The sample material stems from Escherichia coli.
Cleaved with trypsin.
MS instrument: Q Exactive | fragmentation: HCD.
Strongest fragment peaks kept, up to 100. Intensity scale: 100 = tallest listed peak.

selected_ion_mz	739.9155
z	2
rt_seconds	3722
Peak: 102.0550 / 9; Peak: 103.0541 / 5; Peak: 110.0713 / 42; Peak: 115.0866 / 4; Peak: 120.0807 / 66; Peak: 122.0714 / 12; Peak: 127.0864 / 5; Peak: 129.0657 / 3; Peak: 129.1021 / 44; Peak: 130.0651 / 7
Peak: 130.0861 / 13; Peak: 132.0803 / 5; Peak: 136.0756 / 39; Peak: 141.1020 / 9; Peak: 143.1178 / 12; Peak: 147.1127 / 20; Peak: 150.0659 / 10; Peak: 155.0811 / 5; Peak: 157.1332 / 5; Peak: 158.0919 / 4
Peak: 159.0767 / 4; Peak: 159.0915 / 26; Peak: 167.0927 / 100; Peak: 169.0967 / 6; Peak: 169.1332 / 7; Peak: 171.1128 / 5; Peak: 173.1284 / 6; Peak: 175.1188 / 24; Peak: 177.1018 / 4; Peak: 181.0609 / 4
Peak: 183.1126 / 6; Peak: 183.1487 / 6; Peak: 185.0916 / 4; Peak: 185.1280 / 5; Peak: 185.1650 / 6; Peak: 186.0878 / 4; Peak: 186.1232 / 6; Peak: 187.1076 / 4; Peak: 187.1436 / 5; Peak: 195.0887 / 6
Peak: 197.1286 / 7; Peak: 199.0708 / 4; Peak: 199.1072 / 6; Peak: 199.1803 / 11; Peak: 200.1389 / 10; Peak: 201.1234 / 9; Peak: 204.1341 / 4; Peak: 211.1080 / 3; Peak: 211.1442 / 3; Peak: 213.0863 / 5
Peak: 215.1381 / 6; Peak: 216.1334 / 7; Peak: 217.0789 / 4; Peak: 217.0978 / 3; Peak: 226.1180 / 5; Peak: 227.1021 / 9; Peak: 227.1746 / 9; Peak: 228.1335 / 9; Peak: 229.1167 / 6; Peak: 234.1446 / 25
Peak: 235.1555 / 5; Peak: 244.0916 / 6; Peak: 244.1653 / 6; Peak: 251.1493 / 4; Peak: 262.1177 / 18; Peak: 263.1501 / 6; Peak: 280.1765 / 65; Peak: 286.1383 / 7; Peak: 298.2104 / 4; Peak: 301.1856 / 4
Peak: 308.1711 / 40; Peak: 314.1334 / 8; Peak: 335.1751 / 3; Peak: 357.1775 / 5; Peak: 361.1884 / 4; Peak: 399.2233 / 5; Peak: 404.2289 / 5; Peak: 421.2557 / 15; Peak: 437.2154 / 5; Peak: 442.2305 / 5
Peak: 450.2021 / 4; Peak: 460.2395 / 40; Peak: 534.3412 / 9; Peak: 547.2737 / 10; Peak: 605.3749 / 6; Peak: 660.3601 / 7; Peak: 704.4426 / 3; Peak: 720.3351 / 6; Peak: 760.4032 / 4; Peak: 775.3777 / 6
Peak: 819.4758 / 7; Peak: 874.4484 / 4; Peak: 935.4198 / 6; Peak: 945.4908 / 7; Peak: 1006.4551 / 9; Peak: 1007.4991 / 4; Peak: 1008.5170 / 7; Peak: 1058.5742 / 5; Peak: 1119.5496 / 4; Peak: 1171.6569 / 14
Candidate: (cam)-HILIAVDLSPESK (confidence 65%); H(cam)ILIAVDLSPESK (confidence 20%)
The site of the modification is ambiguous.
Observed mass: 1477.816 Da
Identified fragments (first sequence):
- 102.0550: imm. E
- 110.0713: imm. H
- 129.1021: y1-H2O
- 130.0861: y1-NH3
- 143.1178: int AV-CO
- 147.1127: y1
- 157.1332: int IA-CO
- 167.0927: a1
- 171.1128: int AV
- 173.1284: int LS-CO
- 183.1126: int LS-H2O
- 185.0916: int SP
- 185.1280: int IA
- 195.0887: b1
- 199.1072: int PE-CO
- 199.1803: int IL-CO
- 201.1234: int LS
- 216.1334: y2-H2O
- 227.1021: int PE
- 227.1746: int IL
- 229.1167: int DL
- 234.1446: y2
- 280.1765: a2
- 286.1383: int AVD
- 298.2104: int LIA
- 308.1711: b2
- 314.1334: int SPE
- 399.2233: int IAVD
- 421.2557: b3
- 442.2305: y4-H2O
- 460.2395: y4
- 534.3412: b4
- 547.2737: y5
- 605.3749: b5
- 660.3601: y6
- 704.4426: b6
- 775.3777: y7
- 819.4758: b7
- 874.4484: y8
- 945.4908: y9
- 1058.5742: y10
- 1171.6569: y11